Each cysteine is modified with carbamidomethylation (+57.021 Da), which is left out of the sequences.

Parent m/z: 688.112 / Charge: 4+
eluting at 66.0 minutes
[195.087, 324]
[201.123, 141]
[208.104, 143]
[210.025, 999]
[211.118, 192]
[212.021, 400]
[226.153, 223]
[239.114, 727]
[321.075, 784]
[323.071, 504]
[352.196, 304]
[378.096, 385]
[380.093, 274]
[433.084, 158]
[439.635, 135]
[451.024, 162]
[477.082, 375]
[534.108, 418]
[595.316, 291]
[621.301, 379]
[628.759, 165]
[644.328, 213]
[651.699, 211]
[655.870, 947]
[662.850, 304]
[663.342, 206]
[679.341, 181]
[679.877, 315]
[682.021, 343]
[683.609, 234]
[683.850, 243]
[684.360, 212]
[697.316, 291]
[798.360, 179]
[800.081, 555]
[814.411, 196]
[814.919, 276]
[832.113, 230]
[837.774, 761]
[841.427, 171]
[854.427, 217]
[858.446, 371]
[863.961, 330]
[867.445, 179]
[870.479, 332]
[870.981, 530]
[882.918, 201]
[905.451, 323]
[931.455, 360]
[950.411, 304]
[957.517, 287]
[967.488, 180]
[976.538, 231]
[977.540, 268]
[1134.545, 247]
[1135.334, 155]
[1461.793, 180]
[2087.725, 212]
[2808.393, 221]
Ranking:
1. THLTEDTPKVNADIEKVNQNQAKR	fairly confident, 90%
Modifications: none
Explained intensity: 28%
Backbone bonds with an ion: 8 of 23
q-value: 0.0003
Species: Homo sapiens
Observed mass: 2748.419 Da
Assignments: 211.118: a2+, 239.114: b2+, 352.196: b3+, 662.850: y23++++, 683.609: prec-H2O++++, 683.850: prec-NH3++++, 697.316: b6+, 798.360: b7+, 800.081: y21+++, 837.774: y22+++, 841.427: y7-NH3+, 858.446: y7+, 863.961: y15++, 957.517: y8+, 976.538: y17++

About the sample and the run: Organisms in this study: Homo sapiens and Mus musculus. Cleavage enzyme: trypsin. Acquired on Q Exactive.